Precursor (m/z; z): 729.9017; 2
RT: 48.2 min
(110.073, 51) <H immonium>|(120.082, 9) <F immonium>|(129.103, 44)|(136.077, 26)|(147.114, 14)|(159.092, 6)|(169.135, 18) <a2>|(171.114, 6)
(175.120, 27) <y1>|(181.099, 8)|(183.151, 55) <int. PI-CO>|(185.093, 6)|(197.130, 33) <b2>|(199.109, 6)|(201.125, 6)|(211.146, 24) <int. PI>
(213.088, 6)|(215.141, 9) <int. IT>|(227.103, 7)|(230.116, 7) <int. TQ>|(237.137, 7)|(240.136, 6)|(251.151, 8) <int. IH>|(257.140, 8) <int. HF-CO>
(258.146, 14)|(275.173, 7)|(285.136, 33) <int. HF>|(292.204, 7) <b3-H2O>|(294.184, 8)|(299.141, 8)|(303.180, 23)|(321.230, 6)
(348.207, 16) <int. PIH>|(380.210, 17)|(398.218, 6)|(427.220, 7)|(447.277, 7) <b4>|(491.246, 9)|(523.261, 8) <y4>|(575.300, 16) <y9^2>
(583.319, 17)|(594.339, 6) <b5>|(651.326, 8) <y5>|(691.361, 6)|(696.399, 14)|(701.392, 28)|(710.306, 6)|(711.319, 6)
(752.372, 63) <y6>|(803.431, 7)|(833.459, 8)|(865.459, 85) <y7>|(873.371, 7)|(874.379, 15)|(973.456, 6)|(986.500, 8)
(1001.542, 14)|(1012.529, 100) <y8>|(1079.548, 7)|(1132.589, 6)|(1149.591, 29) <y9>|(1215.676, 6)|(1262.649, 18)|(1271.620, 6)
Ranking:
- VPIHFITQSFNR | near certain, 99%
Theoretical neutral mass: 1457.7779 Da
Precursor error: +7.5 ppm
Measured neutral mass: 1457.789 Da
Order not fixed by the main ion series: V1-P2, S9-N11

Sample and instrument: Biological source: Homo sapiens. Fragmentation type: HCD.